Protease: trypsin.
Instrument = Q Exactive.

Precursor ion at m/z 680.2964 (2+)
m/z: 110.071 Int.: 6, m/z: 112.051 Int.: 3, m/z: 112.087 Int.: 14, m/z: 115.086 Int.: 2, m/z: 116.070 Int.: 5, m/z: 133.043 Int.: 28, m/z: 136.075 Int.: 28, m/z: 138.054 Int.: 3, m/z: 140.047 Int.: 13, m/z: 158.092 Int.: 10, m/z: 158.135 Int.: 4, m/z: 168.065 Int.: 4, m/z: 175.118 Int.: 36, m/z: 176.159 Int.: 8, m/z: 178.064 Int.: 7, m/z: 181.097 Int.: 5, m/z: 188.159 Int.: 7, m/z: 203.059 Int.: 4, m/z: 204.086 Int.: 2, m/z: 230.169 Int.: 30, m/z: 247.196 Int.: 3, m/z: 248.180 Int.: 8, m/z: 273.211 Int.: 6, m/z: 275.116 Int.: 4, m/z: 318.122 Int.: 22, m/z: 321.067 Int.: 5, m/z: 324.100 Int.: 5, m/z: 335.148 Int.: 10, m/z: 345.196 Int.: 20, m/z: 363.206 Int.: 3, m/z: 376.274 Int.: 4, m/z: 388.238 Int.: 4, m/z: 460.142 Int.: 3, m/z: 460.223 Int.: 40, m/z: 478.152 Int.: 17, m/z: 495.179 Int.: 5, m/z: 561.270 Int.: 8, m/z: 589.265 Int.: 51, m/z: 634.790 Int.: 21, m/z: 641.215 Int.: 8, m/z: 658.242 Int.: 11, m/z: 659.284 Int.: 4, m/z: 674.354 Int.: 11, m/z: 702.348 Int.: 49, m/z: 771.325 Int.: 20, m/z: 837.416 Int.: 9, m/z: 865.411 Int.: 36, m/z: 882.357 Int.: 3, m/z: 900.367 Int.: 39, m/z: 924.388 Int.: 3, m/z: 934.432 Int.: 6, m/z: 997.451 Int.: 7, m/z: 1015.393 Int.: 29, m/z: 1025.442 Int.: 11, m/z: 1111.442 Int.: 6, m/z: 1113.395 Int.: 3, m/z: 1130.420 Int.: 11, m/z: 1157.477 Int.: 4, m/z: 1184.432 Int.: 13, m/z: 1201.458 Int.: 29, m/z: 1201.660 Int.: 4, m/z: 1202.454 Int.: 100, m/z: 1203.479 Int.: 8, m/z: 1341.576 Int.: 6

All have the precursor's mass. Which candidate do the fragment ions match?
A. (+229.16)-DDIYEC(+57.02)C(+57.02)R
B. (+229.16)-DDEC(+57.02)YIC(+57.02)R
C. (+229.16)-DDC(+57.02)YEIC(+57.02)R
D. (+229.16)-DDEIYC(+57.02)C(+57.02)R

D, namely (+229.16)-DDEIYC(+57.02)C(+57.02)R. Matched b and y ions stand at 9 for A, 9 for B, 7 for C and 13 for D.

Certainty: secure
Assignments: [(175.118, "y1"), (335.148, "y2"), (495.179, "y3"), (658.242, "y4"), (771.325, "y5"), (900.367, "y6"), (1015.393, "y7"), (345.196, "b1"), (460.223, "b2"), (589.265, "b3"), (702.348, "b4"), (865.411, "b5"), (1025.442, "b6"), (158.092, "y1-NH3"), (318.122, "y2-NH3"), (478.152, "y3-NH3"), (641.215, "y4-NH3"), (882.357, "y6-H2O"), (561.270, "a3"), (674.354, "a4"), (837.416, "a5"), (997.451, "a6"), (321.067, "C(+57.02)C(+57.02) internal"), (324.100, "YC(+57.02) internal"), (112.087, "immonium R-NH3"), (133.043, "immonium C(cam)"), (136.075, "immonium Y"), (230.169, "whole tag")]